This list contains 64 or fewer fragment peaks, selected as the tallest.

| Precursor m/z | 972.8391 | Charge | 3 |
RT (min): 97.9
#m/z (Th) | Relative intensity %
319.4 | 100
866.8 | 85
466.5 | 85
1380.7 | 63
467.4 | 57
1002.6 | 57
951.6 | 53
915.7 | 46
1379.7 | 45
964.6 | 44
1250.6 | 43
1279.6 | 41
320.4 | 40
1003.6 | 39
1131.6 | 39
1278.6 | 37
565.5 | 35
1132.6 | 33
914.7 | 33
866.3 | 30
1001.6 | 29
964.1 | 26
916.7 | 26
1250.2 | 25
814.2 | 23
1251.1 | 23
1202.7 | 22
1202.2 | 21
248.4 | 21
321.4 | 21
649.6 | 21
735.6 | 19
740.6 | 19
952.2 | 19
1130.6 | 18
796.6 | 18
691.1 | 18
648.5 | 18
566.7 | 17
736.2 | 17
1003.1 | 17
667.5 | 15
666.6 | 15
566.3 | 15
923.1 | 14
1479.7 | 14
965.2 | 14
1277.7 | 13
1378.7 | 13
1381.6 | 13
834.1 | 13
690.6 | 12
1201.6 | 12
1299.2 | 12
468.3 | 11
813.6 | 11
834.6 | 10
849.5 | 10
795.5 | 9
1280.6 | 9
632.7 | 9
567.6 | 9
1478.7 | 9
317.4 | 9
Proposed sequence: (carb)-YGGPPPDSVYSGVQPGIGTEVFVGKIPR
Match confidence: 0.35
Precursor neutral mass: 2915.495 Da
Explained peaks: 915.7: y8 | 735.6: y14++ | 1002.6: y19++ | 1201.6: y23++ | 1250.6: y24++ | 834.1: y24+++ | 866.3: y25+++ | 814.2: b8 | 1001.6: b20++ | 1202.7: y11 or b24++ | 916.7: y8 M+1

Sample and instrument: Derived from Homo sapiens. The digestion used trypsin. Note that the data were acquired on Orbitrap Fusion Lumos with HCD fragmentation. Fragment masses are of low resolution, good to about 0.5 m/z.